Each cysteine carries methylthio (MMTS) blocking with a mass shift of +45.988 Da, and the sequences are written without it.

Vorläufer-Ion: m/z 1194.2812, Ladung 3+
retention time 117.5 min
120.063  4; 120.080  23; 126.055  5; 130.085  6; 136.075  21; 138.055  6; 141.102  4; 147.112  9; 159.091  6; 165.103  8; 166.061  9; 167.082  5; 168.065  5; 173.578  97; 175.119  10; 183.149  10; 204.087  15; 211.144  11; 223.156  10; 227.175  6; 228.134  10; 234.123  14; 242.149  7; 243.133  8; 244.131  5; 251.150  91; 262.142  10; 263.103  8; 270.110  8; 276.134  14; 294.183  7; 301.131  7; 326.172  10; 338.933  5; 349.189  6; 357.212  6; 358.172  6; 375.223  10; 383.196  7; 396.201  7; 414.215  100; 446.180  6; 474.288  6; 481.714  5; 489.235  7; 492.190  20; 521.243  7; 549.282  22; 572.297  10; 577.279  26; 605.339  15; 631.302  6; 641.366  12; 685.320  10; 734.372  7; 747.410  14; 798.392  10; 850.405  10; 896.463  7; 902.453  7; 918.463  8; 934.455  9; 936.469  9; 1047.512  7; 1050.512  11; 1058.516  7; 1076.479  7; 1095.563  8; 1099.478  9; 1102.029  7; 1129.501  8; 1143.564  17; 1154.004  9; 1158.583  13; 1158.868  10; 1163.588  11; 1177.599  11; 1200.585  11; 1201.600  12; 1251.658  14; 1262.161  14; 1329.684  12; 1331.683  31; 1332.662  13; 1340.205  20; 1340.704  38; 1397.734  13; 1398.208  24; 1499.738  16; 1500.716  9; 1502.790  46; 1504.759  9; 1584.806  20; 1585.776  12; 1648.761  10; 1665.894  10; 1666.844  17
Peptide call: LHYYPLN[Deamidated]GVLTAEYLLEEFRPDLIDMVLDK (90%)
Modifications: deamidation on N7; Elemental formula: C167H254N36O49S; Share of listed intensity explained: 44%; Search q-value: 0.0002; From protein: Insulin-degrading enzyme (Ide, Q9JHR7); Residues: 441-470; Protein's organism: Mus musculus; Order taken from the database: L1-H2, P5-L6, G8-V9, L10-D25
Assignments:
- y1, 147.112
- y2, 262.142
- y3, 375.223
- y4, 474.288
- y5, 605.339
- y21++, 1262.161
- y23++, 1340.205
- y24++, 1397.734
- y26++, 1502.790
- b2, 251.150
- b3, 414.215
- b4, 577.279
- b7, 902.453
- b9, 1058.516
- y1-NH3, 130.085
- y2-H2O, 244.131
- y3-H2O, 357.212
- y23-NH3++, 1331.683
- b3-H2O, 396.201
- b21-H2O++, 1251.658
- a2, 223.156
- a4, 549.282
- int. PLN[Deamidated], 326.172
- int. PLN[Deamidated]G, 383.196
- int. YPLN[Deamidated], 489.235
- int. PDLIDM, 685.320
- Imm-F, 120.080
- Imm-Y, 136.075
- y23++ M+1, 1340.704

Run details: Sample: Mus musculus. Peptides were generated by digestion with trypsin. Instrument: Orbitrap Fusion ETD (fragmentation by HCD).